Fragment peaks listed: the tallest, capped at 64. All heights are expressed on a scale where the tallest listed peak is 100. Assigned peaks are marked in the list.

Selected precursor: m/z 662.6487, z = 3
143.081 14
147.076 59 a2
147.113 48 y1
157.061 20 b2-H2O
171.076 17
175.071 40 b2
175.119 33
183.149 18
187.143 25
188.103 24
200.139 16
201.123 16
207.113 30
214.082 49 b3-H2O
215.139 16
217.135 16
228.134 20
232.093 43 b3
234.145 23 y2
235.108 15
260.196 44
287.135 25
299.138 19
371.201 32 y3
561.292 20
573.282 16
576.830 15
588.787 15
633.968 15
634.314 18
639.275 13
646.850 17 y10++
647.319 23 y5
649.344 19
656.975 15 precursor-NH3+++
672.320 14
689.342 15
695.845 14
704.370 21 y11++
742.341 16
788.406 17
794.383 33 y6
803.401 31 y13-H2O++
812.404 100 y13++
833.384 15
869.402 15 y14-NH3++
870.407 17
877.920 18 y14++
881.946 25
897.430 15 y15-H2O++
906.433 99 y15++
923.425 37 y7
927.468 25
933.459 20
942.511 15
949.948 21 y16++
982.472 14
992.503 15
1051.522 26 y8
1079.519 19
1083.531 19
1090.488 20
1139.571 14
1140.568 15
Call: SSGMSEDKLKEFFEHSK (99%)
PTMs: none
Molecular formula: C86H132N22O30S
Calculated mass: 1984.9200 Da
Mass error: +2.1 ppm
Bonds covered: 13 of 16
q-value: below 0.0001
Taxon: Nasonia vitripennis
Observed mass: 1984.924 Da
Stretches of unproven order: S5-E6, K8-L9, F13-E14

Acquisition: The analysed material came from Nasonia vitripennis. Cleaved with trypsin. Instrument for these spectra: Q Exactive HF.